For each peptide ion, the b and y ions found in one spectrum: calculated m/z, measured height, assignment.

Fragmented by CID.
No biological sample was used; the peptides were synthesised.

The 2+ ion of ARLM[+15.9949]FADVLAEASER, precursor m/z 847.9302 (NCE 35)
391.194  2 (y3)
462.231  30 (y4)
488.265  1 (b4)
517.279  8 (b9++)
552.797  1 (b10++)
591.273  3 (y5)
617.318  1 (b11++)
635.333  2 (b5)
662.310  9 (y6)
706.370  2 (b6)
734.361  1 (y13++)
760.874  1 (b14++)
775.394  11 (y7)
812.412  1 (y14++)
821.397  48 (b7)
874.463  100 (y8)
920.466  3 (b8)
989.490  14 (y9)
1033.550  5 (b9)
1060.527  10 (y10)
1104.587  5 (b10)
1207.595  11 (y11)
1233.630  19 (b11)
1304.667  4 (b12)
1354.631  2 (y12)
1391.699  1 (b13)
1467.715  4 (y13)
1520.741  12 (b14)

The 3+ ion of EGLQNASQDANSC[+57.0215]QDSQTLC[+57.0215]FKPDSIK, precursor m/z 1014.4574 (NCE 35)
347.229  3 (y3)
428.214  2 (b4)
497.755  9 (y8++)
542.257  2 (b5)
554.297  3 (y9++)
559.309  11 (y5)
604.821  5 (y10++)
613.294  2 (b6)
668.850  2 (y11++)
687.404  5 (y6)
700.326  1 (b7)
712.366  7 (y12++)
769.880  6 (y13++)
828.385  3 (b8)
834.472  10 (y7)
913.924  12 (y15++)
943.412  5 (b9)
957.440  20 (y16++)
994.503  8 (y8)
1049.980  26 (y18++)
1107.587  45 (y9)
1171.523  20 (y20++)
1208.634  4 (y10)
1215.524  100 (b12)
1242.032  5 (b22++)
1250.558  35 (y22++)
1290.558  2 (b23++)
1307.579  51 (y23++)
1348.072  3 (b24++)
1371.608  5 (y24++)
1375.554  2 (b13)
1423.725  4 (y12)
1618.640  1 (b15)

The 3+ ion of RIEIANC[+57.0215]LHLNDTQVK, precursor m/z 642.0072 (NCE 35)
246.181  6 (y2)
270.192  1 (b2)
292.182  2 (b5++)
349.203  3 (b6++)
374.240  2 (y3)
399.235  5 (b3)
429.219  10 (b7++)
475.287  44 (y4)
477.754  22 (y8++)
485.761  2 (b8++)
512.319  9 (b4)
534.296  2 (y9++)
554.290  58 (b9++)
583.356  9 (b5)
590.314  4 (y5)
610.832  27 (b10++)
614.311  6 (y10++)
667.854  14 (b11++)
671.333  4 (y11++)
697.399  9 (b6)
704.357  36 (y6)
706.851  1 (y12++)
725.367  100 (b12++)
763.393  5 (y13++)
775.891  14 (b13++)
817.441  49 (y7)
827.914  3 (y14++)
839.920  68 (b14++)
857.430  18 (b7)
884.457  5 (y15++)
889.454  37 (b15++)
954.500  33 (y8)
970.514  41 (b8)
1067.584  3 (y9)
1107.573  4 (b9)
1220.657  1 (b10)

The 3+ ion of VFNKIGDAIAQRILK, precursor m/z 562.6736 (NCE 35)
247.144  5 (b2)
260.197  2 (y2)
329.224  1 (y5++)
361.187  3 (b3)
364.742  6 (y6++)
373.281  2 (y3)
421.285  2 (y7++)
456.803  34 (y8++)
489.282  3 (b4)
514.317  2 (y9++)
515.290  2 (b10++)
542.827  19 (y10++)
599.369  52 (y11++)
602.366  6 (b5)
657.441  14 (y5)
659.388  2 (b6)
663.417  28 (y12++)
713.912  12 (b13++)
720.438  100 (y13++)
728.478  18 (y6)
770.454  20 (b14++)
774.414  14 (b7)
793.972  24 (y14++)
841.562  2 (y7)
845.452  8 (b8)
912.599  3 (y8)
958.536  2 (b9)
1084.647  2 (y10)

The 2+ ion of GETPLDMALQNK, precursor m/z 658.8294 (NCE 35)
261.156  7 (y2)
288.119  25 (b3)
389.214  9 (y3)
466.747  1 (y8++)
498.256  4 (b5)
502.298  15 (y4)
515.273  100 (y9++)
565.797  63 (y10++)
573.336  14 (y5)
613.283  9 (b6)
630.319  12 (y11++)
704.376  16 (y6)
744.323  9 (b7)
815.360  9 (b8)
819.403  13 (y7)
928.444  15 (b9)
932.487  4 (y8)
1029.540  64 (y9)
1056.503  13 (b10)
1130.587  5 (y10)
1170.546  4 (b11)

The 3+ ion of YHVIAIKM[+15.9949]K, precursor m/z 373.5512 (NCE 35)
147.113  1 (y1)
268.167  6 (y4++)
292.663  1 (b5++)
294.148  9 (y2)
301.130  59 (b2)
303.686  13 (y5++)
360.228  10 (y6++)
400.198  10 (b3)
409.762  100 (y7++)
422.243  14 (y3)
478.292  51 (y8++)
486.770  3 (b8++)
513.282  7 (b4)
535.327  9 (y4)
584.319  19 (b5)
606.364  20 (y5)
697.403  6 (b6)
719.448  4 (y6)

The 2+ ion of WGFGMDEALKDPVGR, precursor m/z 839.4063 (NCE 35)
244.108  1 (b2)
391.176  2 (b3)
428.262  100 (y4)
492.777  2 (y9++)
543.289  20 (y5)
568.266  1 (b10++)
579.238  8 (b5)
615.811  3 (y11++)
625.779  1 (b11++)
644.322  11 (y12++)
671.383  13 (y6)
674.306  6 (b12++)
694.265  11 (b6)
717.856  28 (y13++)
723.840  3 (b13++)
746.367  7 (y14++)
752.350  4 (b14++)
784.468  12 (y7)
823.308  14 (b7)
855.505  13 (y8)
894.345  3 (b8)
984.547  20 (y9)
1007.429  12 (b9)
1099.574  13 (y10)
1135.524  8 (b10)
1230.615  5 (y11)
1250.551  76 (b11)
1287.636  5 (y12)
1347.604  1 (b12)
1434.705  1 (y13)
1446.672  3 (b13)
1503.694  2 (b14)

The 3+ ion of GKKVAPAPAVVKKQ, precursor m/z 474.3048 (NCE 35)
147.076  7 (y1)
186.124  6 (b2)
251.671  2 (y4++)
275.171  4 (y2)
291.192  2 (b6++)
301.205  9 (y5++)
314.219  4 (b3)
326.711  11 (b7++)
336.724  4 (y6++)
375.237  14 (b8++)
385.250  100 (y7++)
403.266  10 (y3)
410.756  21 (b9++)
413.287  13 (b4)
420.769  8 (y8++)
460.290  27 (b10++)
469.295  42 (y9++)
484.324  6 (b5)
502.335  15 (y4)
504.814  20 (y10++)
509.824  8 (b11++)
554.348  23 (y11++)
573.872  10 (b12++)
581.377  9 (b6)
601.403  22 (y5)
618.395  46 (y12++)
637.919  55 (b13++)
652.414  44 (b7)
672.440  14 (y6)
769.493  12 (y7)
820.504  4 (b9)
919.572  2 (b10)
937.583  2 (y9)
1018.641  1 (b11)

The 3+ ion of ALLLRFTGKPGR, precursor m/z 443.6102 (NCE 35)
175.119  1 (y1)
185.128  8 (b2)
298.213  2 (b3)
329.193  19 (y3)
408.261  2 (b7++)
459.767  4 (y8++)
500.819  1 (b9++)
514.310  5 (y5)
516.309  26 (y9++)
567.398  2 (b5)
572.851  100 (y10++)
615.357  2 (y6)
629.393  5 (y11++)
815.514  2 (b7)
872.535  2 (b8)

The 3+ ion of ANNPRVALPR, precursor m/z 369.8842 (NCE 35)
186.087  14 (b2)
272.172  5 (y2)
277.146  3 (b5++)
278.184  2 (y5++)
300.130  3 (b3)
326.680  2 (b6++)
362.198  2 (b7++)
385.256  3 (y3)
404.761  49 (y7++)
456.293  4 (y4)
461.783  100 (y8++)
518.804  9 (y9++)
555.361  4 (y5)

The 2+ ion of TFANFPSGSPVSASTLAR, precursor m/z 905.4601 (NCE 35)
359.240  1 (y3)
434.203  2 (b4)
460.288  2 (y4)
547.320  6 (y5)
581.272  16 (b5)
615.328  11 (y13++)
618.357  2 (y6)
688.862  8 (y14++)
705.389  7 (y7)
745.884  4 (y15++)
765.357  1 (b7)
781.402  8 (y16++)
804.457  2 (y8)
822.378  2 (b8)
988.542  5 (y10)
1045.564  6 (y11)
1105.531  2 (b11)
1132.596  5 (y12)
1229.648  100 (y13)
1263.600  1 (b13)
1376.717  6 (y14)
1490.760  2 (y15)
1635.801  1 (b17)